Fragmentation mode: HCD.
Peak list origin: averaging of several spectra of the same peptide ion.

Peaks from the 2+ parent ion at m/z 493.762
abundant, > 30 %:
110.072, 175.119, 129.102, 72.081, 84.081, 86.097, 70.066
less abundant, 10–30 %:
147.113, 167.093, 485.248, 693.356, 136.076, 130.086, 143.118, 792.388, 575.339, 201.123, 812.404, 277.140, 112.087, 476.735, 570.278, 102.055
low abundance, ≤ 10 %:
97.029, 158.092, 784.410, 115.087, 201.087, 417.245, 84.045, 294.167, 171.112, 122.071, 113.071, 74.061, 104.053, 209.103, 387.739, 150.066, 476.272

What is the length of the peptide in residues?
7 amino acid residues.

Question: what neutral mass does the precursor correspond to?
985.509 Da, the result of (m/z minus 1.00728) times 2.

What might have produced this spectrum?
HRFEIER
How sure: very likely

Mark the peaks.
175.12 → y1
417.25 → y3
693.36 → y5
294.17 → b2
570.28 → b4
812.40 → b6
158.09 → y1-NH3
277.14 → b2-NH3
784.41 → a6
485.25 → precursor-NH3++
84.05 → E-H2O immonium
86.10 → L/I immonium
102.06 → E immonium
110.07 → H immonium
112.09 → R-NH3 immonium

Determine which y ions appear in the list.
y1, y3 and y5.

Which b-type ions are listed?
b2, b4 and b6.

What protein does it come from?
3-isopropylmalate dehydrogenase (leuB, P30125), residues 168 to 174.